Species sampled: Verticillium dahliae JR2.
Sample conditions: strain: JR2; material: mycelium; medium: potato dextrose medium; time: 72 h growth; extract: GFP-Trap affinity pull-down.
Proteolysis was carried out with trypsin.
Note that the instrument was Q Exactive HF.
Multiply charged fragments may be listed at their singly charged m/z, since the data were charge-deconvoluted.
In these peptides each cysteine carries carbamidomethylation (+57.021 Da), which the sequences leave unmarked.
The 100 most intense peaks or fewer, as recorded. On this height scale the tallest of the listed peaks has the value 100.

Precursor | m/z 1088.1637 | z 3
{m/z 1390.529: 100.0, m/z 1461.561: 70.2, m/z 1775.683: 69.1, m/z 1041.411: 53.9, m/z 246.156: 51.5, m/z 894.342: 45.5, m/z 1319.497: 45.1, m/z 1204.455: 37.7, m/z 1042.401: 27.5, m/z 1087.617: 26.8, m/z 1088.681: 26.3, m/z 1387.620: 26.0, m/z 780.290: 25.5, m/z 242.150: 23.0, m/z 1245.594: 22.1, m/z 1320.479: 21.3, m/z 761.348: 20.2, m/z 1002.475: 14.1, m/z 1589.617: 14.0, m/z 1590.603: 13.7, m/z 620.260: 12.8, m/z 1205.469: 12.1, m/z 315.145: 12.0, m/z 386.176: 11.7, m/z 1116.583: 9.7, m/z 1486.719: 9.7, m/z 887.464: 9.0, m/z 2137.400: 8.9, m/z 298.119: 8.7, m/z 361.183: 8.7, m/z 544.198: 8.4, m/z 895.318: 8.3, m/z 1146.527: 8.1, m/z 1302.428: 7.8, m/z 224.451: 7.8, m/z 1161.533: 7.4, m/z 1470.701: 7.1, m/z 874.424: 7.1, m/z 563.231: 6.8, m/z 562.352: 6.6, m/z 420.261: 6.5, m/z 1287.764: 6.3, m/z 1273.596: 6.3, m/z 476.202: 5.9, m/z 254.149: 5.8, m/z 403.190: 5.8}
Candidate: QIPVGYSAADISANVWQAADYFNCGSDDAR at M+1 (prob. 90%)
Elemental formula: C141H205N39O49S
Monoisotopic mass: 3260.4469 Da
Intensity explained: 66%
Matched peaks:
y2 246.16
y3 361.18
y4 476.20
y5 563.23
y6 620.26
y7 780.29
y8 894.34
y9 1041.41
y10 1204.46
y11 1319.50
y12 1390.53
y13 1461.56
y14 1589.62
y15 1775.68
b2 242.15
b9 887.46
b10 1002.48
b15 1486.72
b4-H2O 420.26
internal PVG 254.15
internal WQ 315.15